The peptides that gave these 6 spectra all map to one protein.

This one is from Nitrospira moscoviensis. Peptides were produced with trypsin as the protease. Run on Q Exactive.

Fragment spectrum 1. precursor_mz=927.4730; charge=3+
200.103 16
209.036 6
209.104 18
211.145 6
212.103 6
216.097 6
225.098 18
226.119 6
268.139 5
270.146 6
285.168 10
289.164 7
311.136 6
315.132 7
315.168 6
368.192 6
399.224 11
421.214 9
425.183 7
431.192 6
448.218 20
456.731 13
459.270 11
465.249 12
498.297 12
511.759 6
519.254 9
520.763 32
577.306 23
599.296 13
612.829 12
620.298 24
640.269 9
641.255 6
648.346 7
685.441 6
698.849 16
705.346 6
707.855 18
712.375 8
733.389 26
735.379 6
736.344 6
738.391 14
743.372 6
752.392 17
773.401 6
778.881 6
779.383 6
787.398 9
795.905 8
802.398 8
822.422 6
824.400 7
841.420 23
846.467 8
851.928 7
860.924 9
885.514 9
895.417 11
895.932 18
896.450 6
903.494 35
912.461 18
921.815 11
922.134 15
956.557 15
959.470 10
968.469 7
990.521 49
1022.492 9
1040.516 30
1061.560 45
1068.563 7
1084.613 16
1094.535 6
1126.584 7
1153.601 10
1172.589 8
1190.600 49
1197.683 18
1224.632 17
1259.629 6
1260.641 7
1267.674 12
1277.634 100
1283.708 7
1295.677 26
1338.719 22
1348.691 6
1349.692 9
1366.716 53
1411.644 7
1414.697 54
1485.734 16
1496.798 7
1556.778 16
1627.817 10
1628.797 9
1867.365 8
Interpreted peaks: 448.218 is y4+, 519.254 is y5+ +A, 620.298 is y6+ +T, 733.389 is y7+ +L, 846.467 is y8+ +L, 903.494 is y9+ +G, 990.521 is y10+ +S, 1061.560 is y11+ +A, 1190.600 is y12+ +E, 1277.634 is y13+ +S, 1414.697 is y14+ +H, 707.855 is y14++, 1485.734 is y15+ +A, 743.372 is y15++, 1556.778 is y16+ +A, 778.881 is y16++, 1627.817 is y17+ +A, 285.168 is b2+ +QR, 599.296 is b5+ +NAE, 712.375 is b6+ +L, 841.420 is b7+ +E, 421.214 is b7++, 912.461 is b8+ +A, 456.731 is b8++, 1040.516 is b9+ +Q, 520.763 is b9++, 1153.601 is b10+ +L, 577.306 is b10++, 1224.632 is b11+ +A, 612.829 is b11++, 1295.677 is b12+ +A, 648.346 is b12++, 1366.716 is b13+ +A, 752.392 is b14++ +H, 795.905 is b15++ +S, 895.932 is b17++ +EA, 431.192 is y4-NH3+, 216.097 is y4-NH3++, 1172.589 is y12-H2O+, 1259.629 is y13-H2O+, 698.849 is y14-H2O++, 268.139 is b2-NH3+, 824.400 is b7-NH3+, 895.417 is b8-NH3+, 1022.492 is b9-H2O+, 511.759 is b9-H2O++, 1348.691 is b13-H2O+, 1349.692 is b13-NH3+, 787.398 is b15-NH3++, 959.470 is b19-NH3++, 1267.674 is a12+, 1338.719 is a13+, 200.103 is int AQ, 209.104 is int AH, 225.098 is int HS, 315.132 is int NAE, 425.183 is int AHSE, 779.383 is y16++ isotope, 1260.641 is y13-H2O+ isotope
Top hit: QRNAELEAQLAAAHSEASGLLTASGER (near certain)

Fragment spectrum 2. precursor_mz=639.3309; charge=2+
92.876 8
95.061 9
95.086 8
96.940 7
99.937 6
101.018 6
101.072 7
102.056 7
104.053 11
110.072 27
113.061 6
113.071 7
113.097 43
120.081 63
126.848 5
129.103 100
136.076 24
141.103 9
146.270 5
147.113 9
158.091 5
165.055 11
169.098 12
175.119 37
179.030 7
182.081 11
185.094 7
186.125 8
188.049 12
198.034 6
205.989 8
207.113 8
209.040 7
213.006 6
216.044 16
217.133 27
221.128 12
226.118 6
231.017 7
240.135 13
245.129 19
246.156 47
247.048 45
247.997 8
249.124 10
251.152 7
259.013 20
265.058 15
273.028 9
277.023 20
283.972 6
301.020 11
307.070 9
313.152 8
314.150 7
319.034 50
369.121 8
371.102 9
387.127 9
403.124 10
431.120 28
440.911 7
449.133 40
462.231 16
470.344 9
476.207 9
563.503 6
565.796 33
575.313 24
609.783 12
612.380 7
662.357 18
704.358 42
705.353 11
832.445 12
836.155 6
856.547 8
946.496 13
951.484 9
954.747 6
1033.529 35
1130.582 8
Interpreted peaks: 175.119 is y1+ +R, 246.156 is y2+ +A, 462.231 is y4+ +SE, 575.313 is y5+ +L, 704.358 is y6+ +E, 946.496 is y8+ +NK, 1033.529 is y9+ +S, 1130.582 is y10+ +P, 565.796 is y10++, 245.129 is b2+ +FP, 158.091 is y1-NH3+, 314.150 is b3-H2O+, 217.133 is a2+, 102.056 is imm. E, 120.081 is imm. F
Top hit: FPSNKELSEAR (near certain)

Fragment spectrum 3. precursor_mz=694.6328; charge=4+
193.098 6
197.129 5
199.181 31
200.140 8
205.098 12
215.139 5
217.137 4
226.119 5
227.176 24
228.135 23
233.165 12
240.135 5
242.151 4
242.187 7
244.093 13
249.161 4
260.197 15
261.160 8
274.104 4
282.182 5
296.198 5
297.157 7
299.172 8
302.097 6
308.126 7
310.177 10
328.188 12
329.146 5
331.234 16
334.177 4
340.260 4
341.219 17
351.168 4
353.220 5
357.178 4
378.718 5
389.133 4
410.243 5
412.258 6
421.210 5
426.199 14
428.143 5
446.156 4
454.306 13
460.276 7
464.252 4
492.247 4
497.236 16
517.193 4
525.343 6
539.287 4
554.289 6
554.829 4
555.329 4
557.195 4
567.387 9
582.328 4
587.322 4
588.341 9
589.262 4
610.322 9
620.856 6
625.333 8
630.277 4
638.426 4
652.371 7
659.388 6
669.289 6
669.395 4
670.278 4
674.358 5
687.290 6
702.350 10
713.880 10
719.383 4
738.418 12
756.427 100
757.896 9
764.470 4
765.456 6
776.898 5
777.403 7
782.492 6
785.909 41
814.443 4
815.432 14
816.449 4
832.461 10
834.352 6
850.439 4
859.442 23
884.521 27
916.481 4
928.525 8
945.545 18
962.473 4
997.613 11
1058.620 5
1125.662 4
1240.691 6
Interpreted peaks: 260.197 is y2+ +LK, 331.234 is y3+ +A, 460.276 is y4+ +E, 588.341 is y6+ +GA, 756.427 is y8+ +PA, 378.718 is y8++, 884.521 is y9+ +K, 997.613 is y10+ +L, 1125.662 is y11+ +Q, 1240.691 is y12+ +D, 620.856 is y12++, 713.880 is y14++ +GE, 785.909 is y16++ +GS, 859.442 is y17++ +F, 850.439 is y25+++, 227.176 is b2+ +LL, 340.260 is b3+ +I, 454.306 is b4+ +N, 567.387 is b5+ +L, 638.426 is b6+ +A, 945.545 is b9+ +SGY, 1058.620 is b10+ +L, 242.187 is y2-H2O+, 738.418 is y8-H2O+, 554.829 is y11-NH3++, 776.898 is y16-H2O++, 777.403 is y16-NH3++, 764.470 is b8-H2O+, 765.456 is b8-NH3+, 928.525 is b9-NH3+, 199.181 is a2+, 200.140 is int IN-CO, 205.098 is int FG, 226.119 is int PAG, 228.135 is int IN, 233.165 is int LF-CO, 242.151 is int QL, 244.093 is int DQ, 261.160 is int LF, 274.104 is int SGE, 297.157 is int PAGA, 299.172 is int NLA, 302.097 is int GED, 308.126 is int SGY, 329.146 is int AGAE, 334.177 is int GYL, 341.219 is int LIN, 357.178 is int DQL, 389.133 is int SGED, 412.258 is int INLA, 421.210 is int SGYL, 426.199 is int PAGAE, 497.236 is int PAGAEA, 555.329 is y11-NH3++ isotope
Top hit: LLINLASGYLFGSGEDQLKPAGAEALK (near certain)

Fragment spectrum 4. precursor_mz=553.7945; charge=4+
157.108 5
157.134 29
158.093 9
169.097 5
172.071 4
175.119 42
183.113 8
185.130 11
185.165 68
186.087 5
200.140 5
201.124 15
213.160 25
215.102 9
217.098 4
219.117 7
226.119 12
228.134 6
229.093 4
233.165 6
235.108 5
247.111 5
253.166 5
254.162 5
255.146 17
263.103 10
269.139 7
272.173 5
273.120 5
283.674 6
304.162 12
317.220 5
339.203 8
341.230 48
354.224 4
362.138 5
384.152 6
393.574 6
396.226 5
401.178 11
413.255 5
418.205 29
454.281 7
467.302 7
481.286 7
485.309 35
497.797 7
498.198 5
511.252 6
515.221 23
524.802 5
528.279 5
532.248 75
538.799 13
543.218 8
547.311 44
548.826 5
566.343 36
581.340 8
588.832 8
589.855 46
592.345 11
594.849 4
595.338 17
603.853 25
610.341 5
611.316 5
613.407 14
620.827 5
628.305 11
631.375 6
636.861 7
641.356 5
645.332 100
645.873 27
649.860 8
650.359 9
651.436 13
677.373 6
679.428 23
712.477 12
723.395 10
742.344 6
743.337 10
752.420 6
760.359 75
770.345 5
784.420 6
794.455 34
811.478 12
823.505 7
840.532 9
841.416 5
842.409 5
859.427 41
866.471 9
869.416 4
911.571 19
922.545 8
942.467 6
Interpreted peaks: 175.119 is y1+ +R, 304.162 is y2+ +E, 418.205 is y3+ +N, 532.248 is y4+ +N, 645.332 is y5+ +L, 760.359 is y6+ +D, 859.427 is y7+ +V, 185.130 is b2+ +AL, 341.230 is b3+ +R, 566.343 is b5+ +PQ, 283.674 is b5++, 679.428 is b6+ +I, 794.455 is b7+ +D, 922.545 is b8+ +K, 547.311 is b10++ +GN, 603.853 is b11++ +I, 677.373 is b12++ +M(ox), 784.420 is b14++ +VD, 157.108 is y1-H2O+, 158.093 is y1-NH3+, 401.178 is y3-NH3+, 515.221 is y4-NH3+, 628.305 is y5-NH3+, 742.344 is y6-H2O+, 743.337 is y6-NH3+, 841.416 is y7-H2O+, 842.409 is y7-NH3+, 942.467 is y8-CH4SO+, 481.286 is b9-H2O++, 538.799 is b10-NH3++, 594.849 is b11-H2O++, 595.338 is b11-NH3++, 157.134 is a2+, 651.436 is a6+, 172.071 is int GN, 200.140 is int NI-CO, 215.102 is int VD, 219.117 is int M(ox)V-CO, 226.119 is int PQ, 228.134 is int NI, 229.093 is int NN, 247.111 is int M(ox)V, 254.162 is int RP, 339.203 is int PQI, 362.138 is int M(ox)VD, 413.255 is int KGNI
Top hit: ALRPQIDKGNIM(ox)VDLNNER (near certain)
Probably co-isolated: VLFDSGQAQVKPAGLK (3+), giving 213.160 is b2+, 317.220 is y3+, 485.309 is y5+, 613.407 is y6+, 712.477 is y7+, 840.532 is y8+, 911.571 is y9+

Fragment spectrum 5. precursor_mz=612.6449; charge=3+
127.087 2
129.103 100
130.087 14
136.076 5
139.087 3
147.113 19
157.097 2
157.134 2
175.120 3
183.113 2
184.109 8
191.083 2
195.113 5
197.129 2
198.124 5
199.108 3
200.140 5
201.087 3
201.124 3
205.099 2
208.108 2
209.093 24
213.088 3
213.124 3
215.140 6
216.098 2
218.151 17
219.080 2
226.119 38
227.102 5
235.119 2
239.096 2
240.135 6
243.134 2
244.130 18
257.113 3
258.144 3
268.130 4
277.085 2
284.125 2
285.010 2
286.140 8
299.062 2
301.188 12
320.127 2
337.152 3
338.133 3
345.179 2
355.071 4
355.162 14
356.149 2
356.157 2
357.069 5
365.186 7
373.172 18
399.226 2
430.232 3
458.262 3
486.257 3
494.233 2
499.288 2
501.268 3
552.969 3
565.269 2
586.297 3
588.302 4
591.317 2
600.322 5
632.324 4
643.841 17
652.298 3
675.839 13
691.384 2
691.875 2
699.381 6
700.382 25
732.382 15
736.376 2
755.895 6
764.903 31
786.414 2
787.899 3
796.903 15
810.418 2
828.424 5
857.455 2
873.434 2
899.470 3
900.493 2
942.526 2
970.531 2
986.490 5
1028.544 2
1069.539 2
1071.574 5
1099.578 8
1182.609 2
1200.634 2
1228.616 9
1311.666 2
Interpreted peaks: 147.113 is y1+ +K, 218.151 is y2+ +A, 365.186 is y3+ +M(ox), 494.233 is y4+ +E, 565.269 is y5+ +A, 652.298 is y6+ +S, 632.324 is y12++, 675.839 is y13++ +S, 732.382 is y14++ +L, 796.903 is y15++ +E, 244.130 is b2+ +DK, 373.172 is b3+ +E, 486.257 is b4+ +L, 736.376 is b14++, 129.103 is y1-H2O+, 130.087 is y1-NH3+, 200.140 is y2-H2O+, 201.124 is y2-NH3+, 301.188 is y3-CH4SO+, 430.232 is y4-CH4SO+, 501.268 is y5-CH4SO+, 588.302 is y6-CH4SO+, 873.434 is y9-CH4SO+, 600.322 is y12-CH4SO++, 643.841 is y13-CH4SO++, 700.382 is y14-CH4SO++, 764.903 is y15-CH4SO++, 787.899 is y15-H2O++, 226.119 is b2-H2O+, 227.102 is b2-NH3+, 355.162 is b3-H2O+, 356.149 is b3-NH3+, 235.119 is b4-NH3++, 345.179 is a3+, 458.262 is a4+, 240.135 is int LSG-H2O, 258.144 is int LSG, 286.140 is int GDL
Top hit: DKELSGLRGDLSAEM(ox)AK (near certain)

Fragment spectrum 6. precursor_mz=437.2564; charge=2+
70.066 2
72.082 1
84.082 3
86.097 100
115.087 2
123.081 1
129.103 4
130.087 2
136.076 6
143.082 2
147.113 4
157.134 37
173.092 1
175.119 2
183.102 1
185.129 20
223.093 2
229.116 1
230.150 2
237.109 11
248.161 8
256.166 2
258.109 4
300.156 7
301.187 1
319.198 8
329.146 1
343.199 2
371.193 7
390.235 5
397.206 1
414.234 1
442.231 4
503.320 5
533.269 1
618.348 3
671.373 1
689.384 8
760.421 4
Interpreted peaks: 147.113 is y1+ +K, 248.161 is y2+ +T, 319.198 is y3+ +A, 390.235 is y4+ +A, 503.320 is y5+ +L, 618.348 is y6+ +D, 689.384 is y7+ +A, 760.421 is y8+ +A, 185.129 is b2+ +LA, 256.166 is b3+ +A, 371.193 is b4+ +D, 129.103 is y1-H2O+, 130.087 is y1-NH3+, 230.150 is y2-H2O+, 301.187 is y3-H2O+, 671.373 is y7-H2O+, 157.134 is a2+, 343.199 is a4+, 115.087 is int AA-CO, 143.082 is int AA, 173.092 is int AT, 258.109 is int AAD, 300.156 is int ADL, 84.082 is imm. K-NH3, 86.097 is imm. L/I
Top hit: LAADLAATK (near certain)

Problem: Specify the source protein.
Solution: Putative Outer membrane protein, OmpA/MotB family (NITMOv2_0198, A0A0K2G6R5).

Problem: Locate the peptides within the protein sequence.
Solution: LAADLAATK (161-169), QRNAELEAQLAAAHSEASGLLTASGER (170-196), DKELSGLRGDLSAEMAK (252-268), ALRPQIDKGNIMVDLNNER (279-297), LLINLASGYLFGSGEDQLKPAGAEALK (298-324), FPSNKELSEAR (357-367).

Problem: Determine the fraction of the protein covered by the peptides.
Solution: 27%, that is 110 of 415 residues.